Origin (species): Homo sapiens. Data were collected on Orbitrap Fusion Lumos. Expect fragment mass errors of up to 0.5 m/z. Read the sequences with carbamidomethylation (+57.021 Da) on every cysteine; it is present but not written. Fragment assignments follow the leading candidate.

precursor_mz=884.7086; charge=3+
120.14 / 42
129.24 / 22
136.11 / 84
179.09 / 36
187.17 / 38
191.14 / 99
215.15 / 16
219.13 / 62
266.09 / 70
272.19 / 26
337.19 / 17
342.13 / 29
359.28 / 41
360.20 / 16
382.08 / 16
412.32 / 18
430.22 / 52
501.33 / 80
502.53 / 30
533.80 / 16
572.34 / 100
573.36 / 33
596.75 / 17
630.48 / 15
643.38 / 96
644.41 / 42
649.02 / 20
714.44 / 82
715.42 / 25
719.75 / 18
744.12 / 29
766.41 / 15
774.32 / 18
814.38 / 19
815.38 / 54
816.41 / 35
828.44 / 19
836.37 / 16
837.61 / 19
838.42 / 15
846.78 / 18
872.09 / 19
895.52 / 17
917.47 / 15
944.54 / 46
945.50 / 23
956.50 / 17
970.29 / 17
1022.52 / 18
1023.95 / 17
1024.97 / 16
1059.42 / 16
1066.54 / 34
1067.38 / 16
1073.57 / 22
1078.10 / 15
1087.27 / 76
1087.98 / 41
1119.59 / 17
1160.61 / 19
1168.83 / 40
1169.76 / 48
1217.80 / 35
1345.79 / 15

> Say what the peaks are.
m/z 359.28: y3
m/z 430.22: y4
m/z 501.33: y5
m/z 572.34: y6
m/z 643.38: y7
m/z 714.44: y8
m/z 815.38: y9
m/z 944.54: y10
m/z 1073.57: y11
m/z 1160.61: y12
m/z 1345.79: y15
m/z 837.61: y18(2+)
m/z 1023.95: y21(2+)
m/z 1217.80: y24(2+)
m/z 219.13: b2
m/z 382.08: b3
m/z 970.29: b18(2+)
m/z 342.13: y3-NH3
m/z 412.32: y4-H2O
m/z 1087.27: y23-H3PO4(2+)
m/z 766.41: b7-H3PO4
m/z 956.50: b19-H3PO4(2+)
m/z 191.14: a2
m/z 836.37: a7
m/z 828.44: y18-H2O(2+) or y25-H3PO4(3+)
m/z 120.14: immonium F
m/z 136.11: immonium Y
m/z 573.36: y6 M+1
m/z 644.41: y7 M+1
m/z 715.42: y8 M+1
m/z 816.41: y9 M+1
m/z 945.50: y10 M+1

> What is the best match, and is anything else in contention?
AFYGS[Phospho]EEDEAKGAGSEETAAAAAPSR
Match confidence: 0.95

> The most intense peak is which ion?
The ion observed at m/z 572.34 is y6. It represents the last 6 residues (AAAPSR), charge 1+.

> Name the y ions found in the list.
y3, y4, y5, y6, y7, y8, y9, y10, y11, y12, y15, y18, y21 and y24.